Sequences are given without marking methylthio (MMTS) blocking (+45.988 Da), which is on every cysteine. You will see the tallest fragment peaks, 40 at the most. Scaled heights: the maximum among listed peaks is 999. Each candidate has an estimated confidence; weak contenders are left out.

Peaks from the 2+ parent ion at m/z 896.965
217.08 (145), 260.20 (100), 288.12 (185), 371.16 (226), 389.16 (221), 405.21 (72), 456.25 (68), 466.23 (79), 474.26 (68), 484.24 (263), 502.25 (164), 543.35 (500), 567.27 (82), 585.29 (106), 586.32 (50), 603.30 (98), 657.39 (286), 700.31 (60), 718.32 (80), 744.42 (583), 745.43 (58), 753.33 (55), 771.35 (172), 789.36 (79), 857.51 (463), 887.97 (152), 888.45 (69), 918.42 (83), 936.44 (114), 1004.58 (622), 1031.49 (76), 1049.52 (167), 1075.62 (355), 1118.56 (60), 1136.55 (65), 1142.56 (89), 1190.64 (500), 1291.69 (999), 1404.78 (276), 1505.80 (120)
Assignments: 1291.69 is y12 | 1004.58 is y9 | 744.42 is y7 | 543.35 is y5 | 1190.64 is y11 | 857.51 is y8 | 1075.62 is y10 | 657.39 is y6 | 1404.78 is y13 | 484.24 is b5-H2O | 371.16 is b4-H2O | 389.16 is b4 | 288.12 is b3 | 771.35 is b8-H2O | 1049.52 is b10 | 502.25 is b5 | 887.97 is parent-H2O 2+ | 217.08 is b2 | 1505.80 is y14 | 936.44 is b9 | 585.29 is b6-H2O | 260.20 is y2 | 603.30 is b6 | 918.42 is b9-H2O | 718.32 is b7 | 789.36 is b8 | 1031.49 is b10-H2O | 888.45 is parent-NH3 2+ | 474.26 is a5 | 1136.55 is b11 | 700.31 is b7-H2O | 745.43 is y7 M+1
ID: SEATLTDAFLSNPSVLK
Chance of being right: 99%
Alternative assignments: none found
Mods: none; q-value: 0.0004; Protein: Phosphatidylinositol-4-phosphate 5-kinase, putative (Tb10.70.3440, Q38BL1); Order not fixed by the main ion series: S1-E2, P13-V15, L16-K17

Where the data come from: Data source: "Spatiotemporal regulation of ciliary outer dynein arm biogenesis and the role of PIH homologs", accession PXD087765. Sampled organism(s): Trypanosoma brucei. Protease: trypsin. Data were collected on TripleTOF 5600.